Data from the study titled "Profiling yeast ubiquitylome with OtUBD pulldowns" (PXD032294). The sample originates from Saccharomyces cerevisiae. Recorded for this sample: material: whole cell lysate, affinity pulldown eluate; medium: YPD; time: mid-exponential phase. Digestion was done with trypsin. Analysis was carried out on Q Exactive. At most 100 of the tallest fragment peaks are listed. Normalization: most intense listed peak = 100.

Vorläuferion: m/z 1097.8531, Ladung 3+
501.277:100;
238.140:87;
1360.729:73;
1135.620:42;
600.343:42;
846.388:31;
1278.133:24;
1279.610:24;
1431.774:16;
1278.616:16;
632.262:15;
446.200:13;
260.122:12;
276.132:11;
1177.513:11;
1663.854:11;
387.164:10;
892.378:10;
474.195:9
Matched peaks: 501.277 [y4], 600.343 [y5], 1135.620 [y10], 1360.729 [y12], 1431.774 [y13], 1663.854 [y15], 1278.133 [y23^2], 276.132 [b3], 474.195 [b5-18], 632.262 [b7-18], 446.200 [PYGQ internal]
Best match: FGASEASSPYGQSMLDMTAPQPTSHIVPTQR
Certainty: 0.90
PTMs: none
Chemical formula: C141H219N39O48S2
Monoisotopic mass: 3290.5336 Da
Mass error: +1.2 ppm
Intensity explained: 64%
Cleavages seen: 8 of 30
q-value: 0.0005
Protein's organism: Saccharomyces cerevisiae
Precursor neutral mass: 3290.537 Da
Stretches of unproven order: F1-A3, S4-S8, P9-D16, M17-T18, P20-Q21, P22-I26, P28-R31